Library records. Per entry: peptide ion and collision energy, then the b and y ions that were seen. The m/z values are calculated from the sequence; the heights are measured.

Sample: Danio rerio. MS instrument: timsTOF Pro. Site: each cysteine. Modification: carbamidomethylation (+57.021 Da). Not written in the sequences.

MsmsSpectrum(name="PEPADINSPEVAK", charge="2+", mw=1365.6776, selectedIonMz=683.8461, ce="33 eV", productMz=np.array([218.150, 227.103, 317.218, 324.155, 395.193, 446.261, 510.219, 543.314, 623.304, 630.346, 737.346, 744.389, 824.378, 857.473, 972.500, 1043.537, 1050.474, 1140.589, 1269.632]), abundance=np.array([416, 882, 966, 766, 566, 466, 616, 350, 400, 450, 616, 866, 150, 999, 150, 782, 233, 150, 333]), assignment=["y2", "b2", "y3", "b3", "b4", "y4", "b5", "y5", "b6", "y6", "b7", "y7", "b8", "y8", "y9", "y10", "b10", "y11", "y12"])

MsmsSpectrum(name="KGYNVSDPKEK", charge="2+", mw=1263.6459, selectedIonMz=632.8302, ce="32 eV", productMz=np.array([276.155, 349.187, 404.250, 463.230, 501.303, 562.298, 616.330, 703.362, 764.357, 802.430, 916.473, 1079.537, 1118.548, 1136.558]), abundance=np.array([200, 307, 492, 107, 885, 400, 71, 235, 999, 221, 243, 64, 250, 214]), assignment=["y2", "b3", "y3", "b4", "y4", "b5", "y5", "y6", "b7", "y7", "y8", "y9", "b10", "y10"])

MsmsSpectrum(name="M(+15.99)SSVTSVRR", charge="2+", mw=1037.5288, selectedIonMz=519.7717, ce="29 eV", productMz=np.array([517.320, 522.223, 618.368, 717.437, 804.469, 864.424, 891.501]), abundance=np.array([999, 280, 901, 500, 292, 439, 548]), assignment=["y4", "b5", "y5", "y6", "y7", "b8", "y8"])